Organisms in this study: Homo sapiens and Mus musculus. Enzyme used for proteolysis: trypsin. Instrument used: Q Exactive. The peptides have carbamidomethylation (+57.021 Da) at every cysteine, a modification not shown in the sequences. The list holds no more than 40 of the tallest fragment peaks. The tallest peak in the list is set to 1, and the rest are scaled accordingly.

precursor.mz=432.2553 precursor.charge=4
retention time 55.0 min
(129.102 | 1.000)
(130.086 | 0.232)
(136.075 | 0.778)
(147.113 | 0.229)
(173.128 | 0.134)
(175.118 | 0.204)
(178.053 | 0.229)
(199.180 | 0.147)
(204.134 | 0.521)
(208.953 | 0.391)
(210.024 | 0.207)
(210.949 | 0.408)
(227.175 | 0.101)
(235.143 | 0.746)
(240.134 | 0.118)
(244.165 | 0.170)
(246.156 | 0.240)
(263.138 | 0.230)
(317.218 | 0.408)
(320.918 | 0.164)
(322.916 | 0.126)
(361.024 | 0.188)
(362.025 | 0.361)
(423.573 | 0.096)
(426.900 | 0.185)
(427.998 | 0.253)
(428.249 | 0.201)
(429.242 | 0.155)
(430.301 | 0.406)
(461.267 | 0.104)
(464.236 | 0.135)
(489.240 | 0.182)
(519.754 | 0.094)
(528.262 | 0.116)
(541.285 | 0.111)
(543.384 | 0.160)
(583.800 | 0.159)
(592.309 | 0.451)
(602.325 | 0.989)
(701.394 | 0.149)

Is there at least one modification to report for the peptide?
No reportable modification.

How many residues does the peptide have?
Its length is 14 residues.

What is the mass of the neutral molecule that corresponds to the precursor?
1724.992 Da, from (m/z − 1.00728) × 4.

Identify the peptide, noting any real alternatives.
QRQQKEEQKIILGK [0.99]

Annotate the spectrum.
y1 at 147.113, y2 at 204.134, y3 at 317.218, y4 at 430.301, y5 at 543.384, b4 at 541.285, b7 2+ at 464.236, b8 2+ at 528.262, b9 2+ at 592.309, y1-H2O at 129.102, y1-NH3 at 130.086, b8-NH3 2+ at 519.754, b9-NH3 2+ at 583.800, precursor-NH3 4+ at 427.998, precursor-NH3 4+ M+1 at 428.249

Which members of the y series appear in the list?
y1, y2, y3, y4 and y5.

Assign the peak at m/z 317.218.
The signal at m/z 317.218 corresponds to y3, namely the last 3 residues (LGK), charge 1+.

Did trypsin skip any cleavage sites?
Yes, 3; the enzyme did not cut after R2, K5 and K9.

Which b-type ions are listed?
b4, b7, b8 and b9.